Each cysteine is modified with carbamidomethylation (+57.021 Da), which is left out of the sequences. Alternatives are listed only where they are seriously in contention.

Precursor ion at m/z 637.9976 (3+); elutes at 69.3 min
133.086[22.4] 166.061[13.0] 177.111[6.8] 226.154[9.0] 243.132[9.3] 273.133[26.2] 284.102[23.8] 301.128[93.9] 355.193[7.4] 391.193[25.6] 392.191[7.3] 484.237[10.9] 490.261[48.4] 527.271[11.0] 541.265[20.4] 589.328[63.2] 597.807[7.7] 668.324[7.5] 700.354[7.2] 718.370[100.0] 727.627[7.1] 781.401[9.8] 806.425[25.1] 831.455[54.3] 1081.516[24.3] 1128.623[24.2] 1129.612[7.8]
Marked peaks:
- y6, 718.37
- b2, 301.13
- y5, 589.33
- y7, 831.46
- y4, 490.26
- a2, 273.13
- y3, 391.19
- y14++, 806.43
- y10, 1128.62
- b9++, 541.27
- int. PKEE, 484.24
- int. IE, 243.13
- int. PK, 226.15
- b10++, 597.81
- int. PKEEPS, 668.32
- int. PKE, 355.19
- y6-H2O, 700.35
Sequence: YHPKEEPSLIEVVSER
Estimated confidence: 90%
PTMs: none
Formula: C85H134N22O28
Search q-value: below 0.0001
Protein: Small ribosomal subunit protein bS16 (rpsP, A0A9R0NTQ6)
Species: Amycolatopsis mediterranei

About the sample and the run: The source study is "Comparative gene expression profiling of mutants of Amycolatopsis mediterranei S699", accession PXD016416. Source species: Amycolatopsis mediterranei S699. Recorded for this sample: material: cells. Proteolytic enzyme: trypsin. The peptides were measured on Q Exactive.